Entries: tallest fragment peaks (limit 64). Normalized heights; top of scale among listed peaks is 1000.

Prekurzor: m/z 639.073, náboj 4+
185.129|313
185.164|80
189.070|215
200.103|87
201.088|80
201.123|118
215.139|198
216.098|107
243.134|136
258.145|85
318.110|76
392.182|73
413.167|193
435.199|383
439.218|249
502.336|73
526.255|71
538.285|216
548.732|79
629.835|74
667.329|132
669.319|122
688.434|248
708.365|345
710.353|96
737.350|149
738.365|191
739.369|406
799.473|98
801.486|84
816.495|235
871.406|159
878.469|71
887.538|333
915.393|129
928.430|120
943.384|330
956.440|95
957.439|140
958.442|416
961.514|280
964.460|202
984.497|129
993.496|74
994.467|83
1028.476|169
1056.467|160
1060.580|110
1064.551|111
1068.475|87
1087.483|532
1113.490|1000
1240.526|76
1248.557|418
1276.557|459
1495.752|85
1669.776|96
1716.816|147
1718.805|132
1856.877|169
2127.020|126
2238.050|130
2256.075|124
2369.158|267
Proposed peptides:
1. ALLESALHDNNMDNQAQSVNLKK (fairly confident, 90%)
Modifications: none
Share of listed intensity explained: 19%
Bonds covered: 10 of 22
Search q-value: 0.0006
Observed mass: 2552.263 Da
Fragment annotation: y(4) at 502.336, y(6) +SV at 688.434, y(7) +Q at 816.495, y(8) +A at 887.538, y(15) at 1718.805, y(16)²⁺ +H at 928.430, y(19) +SAL at 2127.020, y(20) +E at 2256.075, y(21) +L at 2369.158, b(2) +AL at 185.129, b(10) at 1064.551, y(7)-NH3 at 799.473, y(20)-H2O at 2238.050

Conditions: The sample was prepared from Nematostella vectensis. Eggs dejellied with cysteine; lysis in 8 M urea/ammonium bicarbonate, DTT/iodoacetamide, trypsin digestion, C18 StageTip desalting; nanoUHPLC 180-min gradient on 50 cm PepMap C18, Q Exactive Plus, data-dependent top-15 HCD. Digested with trypsin. Fragments with a clear isotope pattern were recalculated as singly charged ions.